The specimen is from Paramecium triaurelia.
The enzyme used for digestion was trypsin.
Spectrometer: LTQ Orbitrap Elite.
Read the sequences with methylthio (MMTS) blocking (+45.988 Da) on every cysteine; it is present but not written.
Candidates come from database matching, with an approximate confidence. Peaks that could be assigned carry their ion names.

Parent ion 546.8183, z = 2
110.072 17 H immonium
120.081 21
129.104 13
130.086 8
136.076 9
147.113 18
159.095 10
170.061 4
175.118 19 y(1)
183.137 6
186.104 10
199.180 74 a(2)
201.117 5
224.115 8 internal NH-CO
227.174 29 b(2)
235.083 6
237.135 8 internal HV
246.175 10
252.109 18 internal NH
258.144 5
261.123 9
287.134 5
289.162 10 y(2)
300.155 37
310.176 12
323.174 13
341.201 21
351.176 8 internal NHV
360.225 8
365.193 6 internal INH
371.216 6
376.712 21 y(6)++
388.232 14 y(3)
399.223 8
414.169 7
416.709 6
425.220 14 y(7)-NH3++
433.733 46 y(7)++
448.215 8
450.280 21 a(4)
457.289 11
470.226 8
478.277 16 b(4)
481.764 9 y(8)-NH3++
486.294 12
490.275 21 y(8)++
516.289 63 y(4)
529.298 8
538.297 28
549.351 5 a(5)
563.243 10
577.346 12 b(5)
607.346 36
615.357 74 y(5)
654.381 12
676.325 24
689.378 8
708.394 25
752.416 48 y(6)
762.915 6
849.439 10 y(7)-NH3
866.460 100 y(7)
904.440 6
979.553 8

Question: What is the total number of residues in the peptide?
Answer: It has 9 residues.

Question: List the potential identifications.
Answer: IINHVQVNR, near certain, 99%

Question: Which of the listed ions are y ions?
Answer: y1, y2, y3, y4, y5, y6, y7 and y8.

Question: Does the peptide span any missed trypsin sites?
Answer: None.

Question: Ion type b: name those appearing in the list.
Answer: b2, b4 and b5.

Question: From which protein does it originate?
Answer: Large ribosomal subunit protein uL22 (POCTA_138.1.T0270076, A0A8S1TFH9, Paramecium octaurelia), residues 114 to 122 (not unique: other genes encoding it, 13).